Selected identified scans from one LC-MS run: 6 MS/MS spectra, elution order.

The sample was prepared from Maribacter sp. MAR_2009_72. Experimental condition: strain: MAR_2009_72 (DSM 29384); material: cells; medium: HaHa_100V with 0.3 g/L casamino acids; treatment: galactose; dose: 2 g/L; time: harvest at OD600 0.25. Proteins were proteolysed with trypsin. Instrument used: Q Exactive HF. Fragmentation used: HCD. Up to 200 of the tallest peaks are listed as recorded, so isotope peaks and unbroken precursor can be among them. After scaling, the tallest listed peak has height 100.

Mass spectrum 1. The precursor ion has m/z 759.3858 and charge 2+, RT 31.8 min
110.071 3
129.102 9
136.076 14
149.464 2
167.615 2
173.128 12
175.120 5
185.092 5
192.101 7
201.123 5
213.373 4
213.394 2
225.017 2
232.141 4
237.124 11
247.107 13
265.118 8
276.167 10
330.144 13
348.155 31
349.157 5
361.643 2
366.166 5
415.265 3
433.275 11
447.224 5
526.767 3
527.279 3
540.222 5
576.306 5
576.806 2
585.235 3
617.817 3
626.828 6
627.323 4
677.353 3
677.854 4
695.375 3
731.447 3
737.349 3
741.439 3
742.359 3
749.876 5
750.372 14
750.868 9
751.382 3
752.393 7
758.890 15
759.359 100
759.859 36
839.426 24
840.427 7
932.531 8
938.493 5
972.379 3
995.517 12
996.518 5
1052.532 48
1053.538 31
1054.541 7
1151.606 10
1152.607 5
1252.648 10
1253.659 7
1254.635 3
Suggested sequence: YTTVGGVSGFDGTKK selected as M+1 0.99
Assignments: 433.28 y(4), 695.38 y(6), 752.39 y(7), 839.43 y(8), 938.49 y(9), 995.52 y(10), 1052.53 y(11), 526.77 y(11)²⁺, 1151.61 y(12), 576.31 y(12)²⁺, 1252.65 y(13), 626.83 y(13)²⁺, 677.35 y(14)²⁺, 265.12 b(2), 366.17 b(3), 129.10 y(1)-H2O, 415.27 y(4)-H2O, 617.82 y(13)-H2O²⁺, 247.11 b(2)-H2O, 348.16 b(3)-H2O, 447.22 b(4)-H2O, 237.12 a(2), 749.88 p-H2O²⁺, 750.37 p-NH3²⁺, 758.89 p²⁺, 173.13 int TV-CO, 201.12 int TV, 136.08 Y immonium, 349.16 b(3)-H2O isotope, 576.81 y(12)²⁺ isotope, 677.85 y(14)²⁺ isotope, 750.87 p-NH3²⁺ isotope, 840.43 y(8) isotope, 996.52 y(10) isotope, 1053.54 y(11) isotope, 1054.54 y(11) 2nd isotope, 1152.61 y(12) isotope, 1253.66 y(13) isotope

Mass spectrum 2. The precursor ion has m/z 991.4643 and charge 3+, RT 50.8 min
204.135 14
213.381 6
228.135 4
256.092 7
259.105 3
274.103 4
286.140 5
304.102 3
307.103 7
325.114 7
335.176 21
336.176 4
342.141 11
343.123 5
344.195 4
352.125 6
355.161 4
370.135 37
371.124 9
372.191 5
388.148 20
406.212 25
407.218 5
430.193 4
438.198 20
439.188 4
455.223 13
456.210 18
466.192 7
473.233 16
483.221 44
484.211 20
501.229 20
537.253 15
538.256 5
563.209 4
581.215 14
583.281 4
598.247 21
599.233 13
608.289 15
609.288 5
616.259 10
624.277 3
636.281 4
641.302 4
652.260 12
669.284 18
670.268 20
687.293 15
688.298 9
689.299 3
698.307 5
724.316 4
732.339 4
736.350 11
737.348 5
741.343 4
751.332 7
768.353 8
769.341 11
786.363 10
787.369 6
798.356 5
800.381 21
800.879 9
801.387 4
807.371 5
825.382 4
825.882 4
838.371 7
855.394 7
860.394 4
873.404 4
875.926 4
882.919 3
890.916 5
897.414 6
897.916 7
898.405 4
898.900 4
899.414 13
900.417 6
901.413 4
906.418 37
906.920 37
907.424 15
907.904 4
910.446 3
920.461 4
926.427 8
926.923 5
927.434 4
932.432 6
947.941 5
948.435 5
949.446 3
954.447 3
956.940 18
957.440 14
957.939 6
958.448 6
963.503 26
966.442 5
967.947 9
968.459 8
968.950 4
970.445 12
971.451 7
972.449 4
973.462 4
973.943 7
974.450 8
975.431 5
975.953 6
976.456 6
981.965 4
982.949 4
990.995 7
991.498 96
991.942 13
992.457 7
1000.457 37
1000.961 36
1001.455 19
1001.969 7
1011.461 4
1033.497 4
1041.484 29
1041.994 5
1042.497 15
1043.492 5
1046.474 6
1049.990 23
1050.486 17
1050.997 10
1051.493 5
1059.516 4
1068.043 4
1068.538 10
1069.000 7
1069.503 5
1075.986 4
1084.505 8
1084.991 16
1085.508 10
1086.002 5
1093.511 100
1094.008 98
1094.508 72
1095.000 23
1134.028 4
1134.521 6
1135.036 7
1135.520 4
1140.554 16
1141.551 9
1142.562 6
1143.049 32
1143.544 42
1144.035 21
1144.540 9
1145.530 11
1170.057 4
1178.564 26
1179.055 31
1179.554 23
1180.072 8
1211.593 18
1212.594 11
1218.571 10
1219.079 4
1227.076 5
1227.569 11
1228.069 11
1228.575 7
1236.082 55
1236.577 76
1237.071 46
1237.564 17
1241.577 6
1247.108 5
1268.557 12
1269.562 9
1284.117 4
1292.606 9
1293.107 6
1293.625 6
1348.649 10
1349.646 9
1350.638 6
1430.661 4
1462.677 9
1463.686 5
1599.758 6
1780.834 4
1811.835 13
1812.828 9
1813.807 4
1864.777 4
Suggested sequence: EGSNIDAVSVSTPDHNHAVAAYQAMAMGK selected as M+1 0.99
Assignments: 204.14 y(2), 335.18 y(3), 406.21 y(4), 537.25 y(5), 608.29 y(6), 736.35 y(7), 899.41 y(8), 970.45 y(9), 1041.48 y(10), 1140.55 y(11), 1211.59 y(12), 1348.65 y(13), 1462.68 y(14), 1599.76 y(15), 800.38 y(15)²⁺, 1811.84 y(17), 906.42 y(17)²⁺, 956.94 y(18)²⁺, 1000.46 y(19)²⁺, 1049.99 y(20)²⁺, 1093.51 y(21)²⁺, 1143.05 y(22)²⁺, 1178.56 y(23)²⁺, 1236.08 y(24)²⁺, 1292.61 y(25)²⁺, 274.10 b(3), 388.15 b(4), 501.23 b(5), 616.26 b(6), 687.29 b(7), 786.36 b(8), 873.40 b(9), 897.41 y(17)-H2O²⁺, 947.94 y(18)-H2O²⁺, 1084.51 y(21)-H2O²⁺, 1084.99 y(21)-NH3²⁺, 1134.03 y(22)-H2O²⁺, 1134.52 y(22)-NH3²⁺, 1170.06 y(23)-NH3²⁺, 1227.08 y(24)-H2O²⁺, 1227.57 y(24)-NH3²⁺, 1284.12 y(25)-NH3²⁺, 256.09 b(3)-H2O, 370.14 b(4)-H2O, 371.12 b(4)-NH3, 483.22 b(5)-H2O, 484.21 b(5)-NH3, 598.25 b(6)-H2O, 599.23 b(6)-NH3, 669.28 b(7)-H2O, 670.27 b(7)-NH3, 768.35 b(8)-H2O, 769.34 b(8)-NH3, 855.39 b(9)-H2O, 954.45 b(10)-H2O, 1813.81 b(18)-H2O, 907.90 b(18)-NH3²⁺, 473.23 a(5), 228.14 int NI, 259.11 int GSN, 286.14 int DAV, 372.19 int GSNI, 430.19 int SNID, 336.18 y(3) isotope, 407.22 y(4) isotope, 538.26 y(5) isotope, 609.29 y(6) isotope, 688.30 b(7) isotope, 689.30 b(7) 2nd isotope, 737.35 y(7) isotope, 787.37 b(8) isotope, 800.88 y(15)²⁺ isotope, 801.39 y(15)²⁺ 2nd isotope, 897.92 y(17)-H2O²⁺ isotope, 900.42 y(8) isotope, 901.41 y(8) 2nd isotope, 906.92 y(17)²⁺ isotope, 907.42 y(17)²⁺ 2nd isotope, 948.44 y(18)-H2O²⁺ isotope, 957.44 y(18)²⁺ isotope, 957.94 y(18)²⁺ 2nd isotope, 958.45 y(18)²⁺ 3rd isotope, 971.45 y(9) isotope, 972.45 y(9) 2nd isotope, 1000.96 y(19)²⁺ isotope, 1001.46 y(19)²⁺ 2nd isotope, 1042.50 y(10) isotope, 1043.49 y(10) 2nd isotope, 1050.49 y(20)²⁺ isotope, 1094.01 y(21)²⁺ isotope, 1094.51 y(21)²⁺ 2nd isotope, 1095.00 y(21)²⁺ 3rd isotope, 1141.55 y(11) isotope, 1142.56 y(11) 2nd isotope, 1143.54 y(22)²⁺ isotope, 1212.59 y(12) isotope, 1228.07 y(24)-NH3²⁺ isotope, 1228.58 y(24)-NH3²⁺ 2nd isotope, 1236.58 y(24)²⁺ isotope, 1237.07 y(24)²⁺ 2nd isotope, 1237.56 y(24)²⁺ 3rd isotope, 1293.11 y(25)²⁺ isotope, 1349.65 y(13) isotope, 1350.64 y(13) 2nd isotope, 1463.69 y(14) isotope, 1812.83 y(17) isotope

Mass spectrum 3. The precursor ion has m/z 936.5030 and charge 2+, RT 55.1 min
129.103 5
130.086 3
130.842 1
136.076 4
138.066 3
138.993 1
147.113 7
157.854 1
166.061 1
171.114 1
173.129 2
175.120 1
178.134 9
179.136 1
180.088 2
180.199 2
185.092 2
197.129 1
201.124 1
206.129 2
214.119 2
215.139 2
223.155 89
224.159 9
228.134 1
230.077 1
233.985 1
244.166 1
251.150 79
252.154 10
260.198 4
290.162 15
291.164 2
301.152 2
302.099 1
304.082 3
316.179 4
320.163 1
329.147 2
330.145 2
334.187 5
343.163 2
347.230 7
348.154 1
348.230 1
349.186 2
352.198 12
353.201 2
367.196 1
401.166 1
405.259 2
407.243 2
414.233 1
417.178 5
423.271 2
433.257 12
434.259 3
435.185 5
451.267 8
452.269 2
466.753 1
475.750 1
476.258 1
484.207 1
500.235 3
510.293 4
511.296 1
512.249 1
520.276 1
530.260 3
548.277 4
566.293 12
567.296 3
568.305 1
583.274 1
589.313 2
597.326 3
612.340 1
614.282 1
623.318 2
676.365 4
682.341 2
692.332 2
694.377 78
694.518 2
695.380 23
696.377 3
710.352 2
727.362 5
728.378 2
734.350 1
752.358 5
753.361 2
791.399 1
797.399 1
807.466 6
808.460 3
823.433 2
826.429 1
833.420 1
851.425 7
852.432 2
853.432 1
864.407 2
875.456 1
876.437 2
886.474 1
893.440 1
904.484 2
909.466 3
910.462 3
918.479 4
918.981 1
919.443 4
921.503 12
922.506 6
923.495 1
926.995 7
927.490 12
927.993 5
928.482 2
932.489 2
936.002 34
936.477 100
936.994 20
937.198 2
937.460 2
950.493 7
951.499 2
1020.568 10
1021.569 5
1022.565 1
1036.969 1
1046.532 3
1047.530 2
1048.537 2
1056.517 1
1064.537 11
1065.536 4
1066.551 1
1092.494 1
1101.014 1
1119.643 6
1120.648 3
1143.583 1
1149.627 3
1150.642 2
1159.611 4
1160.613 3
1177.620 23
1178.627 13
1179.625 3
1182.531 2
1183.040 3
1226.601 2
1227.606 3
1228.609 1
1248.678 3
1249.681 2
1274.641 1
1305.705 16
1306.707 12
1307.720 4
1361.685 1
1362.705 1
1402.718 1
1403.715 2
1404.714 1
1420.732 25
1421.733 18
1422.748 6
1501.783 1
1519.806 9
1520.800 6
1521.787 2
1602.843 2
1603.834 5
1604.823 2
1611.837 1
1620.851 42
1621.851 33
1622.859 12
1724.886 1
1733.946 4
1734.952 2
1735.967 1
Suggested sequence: HITVN[Deamidated]GEVVNIPSYSLK selected as M+1 0.90
Assignments: 147.11 y(1), 260.20 y(2), 347.23 y(3), 510.29 y(4), 597.33 y(5), 694.38 y(6), 807.47 y(7), 921.50 y(8), 1020.57 y(9), 1119.64 y(10), 1248.68 y(11), 1305.71 y(12), 1420.73 y(13), 1519.81 y(14), 1620.85 y(15), 1733.95 y(16), 251.15 b(2), 352.20 b(3), 451.27 b(4), 566.29 b(5), 623.32 b(6), 752.36 b(7), 851.43 b(8), 950.49 b(9), 475.75 b(9)²⁺, 1064.54 b(10), 1177.62 b(11), 589.31 b(11)²⁺, 1724.89 b(16), 129.10 y(1)-H2O, 130.09 y(1)-NH3, 676.37 y(6)-H2O, 904.48 y(8)-NH3, 1402.72 y(13)-H2O, 1403.72 y(13)-NH3, 1501.78 y(14)-H2O, 1602.84 y(15)-H2O, 1603.83 y(15)-NH3, 334.19 b(3)-H2O, 433.26 b(4)-H2O, 548.28 b(5)-H2O, 734.35 b(7)-H2O, 833.42 b(8)-H2O, 932.49 b(9)-H2O, 1046.53 b(10)-H2O, 1159.61 b(11)-H2O, 797.40 b(15)-H2O²⁺, 223.16 a(2), 423.27 a(4), 823.43 a(8), 922.51 a(9), 1149.63 a(11), 927.00 p-H2O²⁺, 927.49 p-NH3²⁺, 936.00 p²⁺, 173.13 int TV-CO, 185.09 int PS, 197.13 int IT-H2O, 201.12 int TV, 214.12 int VN, 215.14 int IT, 228.13 int NI, 302.10 int N[Deamidated]GE, 330.15 int PSY-H2O, 348.15 int PSY, 401.17 int VN[Deamidated]GE, 435.19 int PSYS, 136.08 Y immonium, 224.16 a(2) isotope, 252.15 b(2) isotope, 348.23 y(3) isotope, 353.20 b(3) isotope, 434.26 b(4)-H2O isotope, 452.27 b(4) isotope, 511.30 y(4) isotope, 567.30 b(5) isotope, 695.38 y(6) isotope, 696.38 y(6) 2nd isotope, 753.36 b(7) isotope, 852.43 b(8) isotope, 853.43 b(8) 2nd isotope, 927.99 p-NH3²⁺ isotope, 951.50 b(9) isotope, 1021.57 y(9) isotope, 1022.57 y(9) 2nd isotope, 1047.53 b(10)-H2O isotope, 1048.54 b(10)-H2O 2nd isotope, 1065.54 b(10) isotope, 1120.65 y(10) isotope, 1160.61 b(11)-H2O isotope, 1178.63 b(11) isotope, 1179.63 b(11) 2nd isotope, 1249.68 y(11) isotope, 1306.71 y(12) isotope, 1307.72 y(12) 2nd isotope, 1404.71 y(13)-NH3 isotope, 1421.73 y(13) isotope, 1422.75 y(13) 2nd isotope, 1520.80 y(14) isotope, 1621.85 y(15) isotope, 1622.86 y(15) 2nd isotope, 1734.95 y(16) isotope, 1735.97 y(16) 2nd isotope

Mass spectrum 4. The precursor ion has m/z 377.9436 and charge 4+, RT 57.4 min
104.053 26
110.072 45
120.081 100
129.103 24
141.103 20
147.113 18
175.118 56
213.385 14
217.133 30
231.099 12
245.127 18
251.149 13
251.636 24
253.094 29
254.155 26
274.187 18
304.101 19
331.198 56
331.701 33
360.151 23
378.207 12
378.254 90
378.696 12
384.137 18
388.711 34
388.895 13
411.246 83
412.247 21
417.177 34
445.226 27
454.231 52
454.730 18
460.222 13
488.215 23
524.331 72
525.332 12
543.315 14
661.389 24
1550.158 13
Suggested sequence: APFDGIMDHLHVR selected as M+1 0.99
Assignments: 175.12 y(1), 274.19 y(2), 411.25 y(3), 524.33 y(4), 661.39 y(5), 331.20 y(5)²⁺, 388.71 y(6)²⁺, 454.23 y(7)²⁺, 488.22 b(5), 254.16 y(4)-NH3²⁺, 445.23 y(7)-H2O²⁺, 141.10 a(2), 460.22 a(5), 217.13 int PF-CO, 245.13 int PF, 251.15 int HL, 253.09 int DH, 417.18 int PFDG, 104.05 M immonium, 110.07 H immonium, 120.08 F immonium, 331.70 y(5)²⁺ isotope, 412.25 y(3) isotope, 454.73 y(7)²⁺ isotope, 525.33 y(4) isotope

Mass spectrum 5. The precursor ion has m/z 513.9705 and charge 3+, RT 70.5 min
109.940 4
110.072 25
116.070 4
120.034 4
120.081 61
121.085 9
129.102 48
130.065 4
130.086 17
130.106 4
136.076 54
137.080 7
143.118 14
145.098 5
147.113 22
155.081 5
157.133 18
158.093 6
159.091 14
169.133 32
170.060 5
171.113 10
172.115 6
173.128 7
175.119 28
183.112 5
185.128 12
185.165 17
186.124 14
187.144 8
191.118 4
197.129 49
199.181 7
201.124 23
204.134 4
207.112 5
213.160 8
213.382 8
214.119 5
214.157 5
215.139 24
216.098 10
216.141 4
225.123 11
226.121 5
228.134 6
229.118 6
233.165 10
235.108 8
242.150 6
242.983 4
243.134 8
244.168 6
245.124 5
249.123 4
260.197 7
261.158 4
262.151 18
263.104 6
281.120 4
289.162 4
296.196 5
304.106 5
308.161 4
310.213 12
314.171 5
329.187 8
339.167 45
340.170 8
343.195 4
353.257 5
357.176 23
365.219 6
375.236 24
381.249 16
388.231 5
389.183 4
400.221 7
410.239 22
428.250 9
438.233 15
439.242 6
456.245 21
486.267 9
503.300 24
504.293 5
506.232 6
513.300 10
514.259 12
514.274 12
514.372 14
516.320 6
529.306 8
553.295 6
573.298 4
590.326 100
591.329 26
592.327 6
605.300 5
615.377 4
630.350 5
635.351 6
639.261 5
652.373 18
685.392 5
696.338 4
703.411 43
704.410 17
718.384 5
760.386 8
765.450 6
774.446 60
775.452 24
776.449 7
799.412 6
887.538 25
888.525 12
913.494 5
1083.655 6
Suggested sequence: ELNVPVIALSQLSR selected as M+1 0.99
Assignments: 175.12 y(1), 262.15 y(2), 375.24 y(3), 503.30 y(4), 590.33 y(5), 703.41 y(6), 774.45 y(7), 887.54 y(8), 1083.66 y(10), 243.13 b(2), 357.18 b(3), 456.25 b(4), 553.30 b(5), 652.37 b(6), 765.45 b(7), 158.09 y(1)-NH3, 245.12 y(2)-NH3, 486.27 y(4)-NH3, 573.30 y(5)-NH3, 685.39 y(6)-H2O, 225.12 b(2)-H2O, 339.17 b(3)-H2O, 438.23 b(4)-H2O, 215.14 a(2), 428.25 a(4), 157.13 int IA-CO, 169.13 int VP-CO, 173.13 int LS-CO, 183.11 int LS-H2O, 185.13 int IA, 185.17 int VI-CO, 186.12 int NV-CO, 197.13 int VP, 201.12 int LS, 213.16 int VI, 214.12 int NV, 216.10 int SQ, 228.13 int LN, 242.15 int QL, 296.20 int VPV, 310.21 int PVI, 381.25 int PVIA, 400.22 int ALSQ, 410.24 int NVPV, 216.14 a(2) isotope, 340.17 b(3)-H2O isotope, 591.33 y(5) isotope, 592.33 y(5) 2nd isotope, 704.41 y(6) isotope, 775.45 y(7) isotope, 776.45 y(7) 2nd isotope

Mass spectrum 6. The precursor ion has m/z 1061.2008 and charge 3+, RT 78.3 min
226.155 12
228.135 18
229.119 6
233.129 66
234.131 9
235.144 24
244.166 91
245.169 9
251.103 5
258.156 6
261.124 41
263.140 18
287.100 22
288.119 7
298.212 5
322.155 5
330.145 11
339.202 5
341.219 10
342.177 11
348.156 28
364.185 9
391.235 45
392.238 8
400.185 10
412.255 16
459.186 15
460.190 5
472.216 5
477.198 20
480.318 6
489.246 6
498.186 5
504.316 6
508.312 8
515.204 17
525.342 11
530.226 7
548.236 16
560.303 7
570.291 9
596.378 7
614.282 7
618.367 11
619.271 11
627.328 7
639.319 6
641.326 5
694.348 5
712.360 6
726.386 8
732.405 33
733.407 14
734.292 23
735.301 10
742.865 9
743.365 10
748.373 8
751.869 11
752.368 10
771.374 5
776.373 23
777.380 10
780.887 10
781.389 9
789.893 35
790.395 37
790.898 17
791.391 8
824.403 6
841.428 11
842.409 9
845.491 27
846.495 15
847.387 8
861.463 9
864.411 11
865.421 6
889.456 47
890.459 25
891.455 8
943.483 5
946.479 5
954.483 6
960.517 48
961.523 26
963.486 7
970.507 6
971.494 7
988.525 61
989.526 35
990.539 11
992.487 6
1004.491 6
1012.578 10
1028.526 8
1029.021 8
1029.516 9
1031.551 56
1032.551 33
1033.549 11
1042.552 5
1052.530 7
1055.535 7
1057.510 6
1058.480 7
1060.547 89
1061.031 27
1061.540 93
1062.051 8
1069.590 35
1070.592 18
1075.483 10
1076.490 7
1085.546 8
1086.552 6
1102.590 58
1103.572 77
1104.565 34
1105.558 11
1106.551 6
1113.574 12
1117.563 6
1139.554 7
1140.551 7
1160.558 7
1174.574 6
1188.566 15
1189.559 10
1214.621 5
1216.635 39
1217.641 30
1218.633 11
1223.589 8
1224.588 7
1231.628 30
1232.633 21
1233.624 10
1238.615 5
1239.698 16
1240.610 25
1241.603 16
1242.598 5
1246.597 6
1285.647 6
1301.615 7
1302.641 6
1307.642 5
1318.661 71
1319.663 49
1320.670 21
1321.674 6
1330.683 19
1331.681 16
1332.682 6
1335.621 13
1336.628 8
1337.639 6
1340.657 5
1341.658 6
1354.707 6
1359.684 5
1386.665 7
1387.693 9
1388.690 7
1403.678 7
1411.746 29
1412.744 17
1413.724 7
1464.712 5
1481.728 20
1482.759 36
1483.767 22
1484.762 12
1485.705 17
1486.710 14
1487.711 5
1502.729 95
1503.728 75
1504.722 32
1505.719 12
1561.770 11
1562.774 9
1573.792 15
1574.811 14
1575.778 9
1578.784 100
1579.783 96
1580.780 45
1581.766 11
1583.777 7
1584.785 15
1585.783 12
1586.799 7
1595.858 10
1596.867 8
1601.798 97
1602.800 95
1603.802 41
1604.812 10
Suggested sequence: VYTFQHLVDLNGDVPYSEAADINNLFPK selected as M+2 0.99
Assignments: 244.17 y(2), 391.24 y(3), 504.32 y(4), 618.37 y(5), 732.41 y(6), 845.49 y(7), 960.52 y(8), 1031.55 y(9), 1102.59 y(10), 1231.63 y(11), 1318.66 y(12), 1481.73 y(13), 1578.78 y(14), 789.89 y(14)²⁺, 263.14 b(2), 364.19 b(3), 639.32 b(5), 776.37 b(6), 889.46 b(7), 988.53 b(8), 1216.64 b(10), 1330.68 b(11), 1387.69 b(12), 694.35 b(12)²⁺, 1502.73 b(13), 751.87 b(13)²⁺, 1601.80 b(14), 226.16 y(2)-H2O, 943.48 y(8)-NH3, 1464.71 y(13)-NH3, 1561.77 y(14)-NH3, 780.89 y(14)-H2O²⁺, 970.51 b(8)-H2O, 971.49 b(8)-NH3, 1085.55 b(9)-H2O, 1485.71 b(13)-NH3, 742.87 b(13)-H2O²⁺, 1583.78 b(14)-H2O, 1584.79 b(14)-NH3, 1386.67 b(25)-NH3²⁺, 235.14 a(2), 748.37 a(6), 861.46 a(7), 228.14 int LN, 229.12 int DL, 233.13 int PY-CO, 251.10 int YS, 261.12 int PY, 287.10 int NGD, 288.12 int SEA, 330.15 int PYS-H2O, 342.18 int INN, 348.16 int PYS, 400.19 int DLNG, 477.20 int PYSE, 489.25 int NNLF, 548.24 int PYSEA, 619.27 int PYSEAA, 234.13 int PY-CO isotope, 245.17 y(2) isotope, 392.24 y(3) isotope, 733.41 y(6) isotope, 743.37 b(13)-H2O²⁺ isotope, 752.37 b(13)²⁺ isotope, 777.38 b(6) isotope, 781.39 y(14)-H2O²⁺ isotope, 790.40 y(14)²⁺ isotope, 790.90 y(14)²⁺ 2nd isotope, 846.50 y(7) isotope, 890.46 b(7) isotope, 891.46 b(7) 2nd isotope, 961.52 y(8) isotope, 989.53 b(8) isotope, 1032.55 y(9) isotope, 1033.55 y(9) 2nd isotope, 1086.55 b(9)-H2O isotope, 1217.64 b(10) isotope, 1232.63 y(11) isotope, 1319.66 y(12) isotope, 1320.67 y(12) 2nd isotope, 1321.67 y(12) 3rd isotope, 1331.68 b(11) isotope, 1332.68 b(11) 2nd isotope, 1388.69 b(12) isotope, 1486.71 b(13)-NH3 isotope, 1487.71 b(13)-NH3 2nd isotope, 1503.73 b(13) isotope, 1504.72 b(13) 2nd isotope, 1505.72 b(13) 3rd isotope, 1562.77 y(14)-NH3 isotope, 1579.78 y(14) isotope, 1580.78 y(14) 2nd isotope, 1585.78 b(14)-NH3 isotope, 1586.80 b(14)-NH3 2nd isotope, 1602.80 b(14) isotope, 1603.80 b(14) 2nd isotope, 1604.81 b(14) 3rd isotope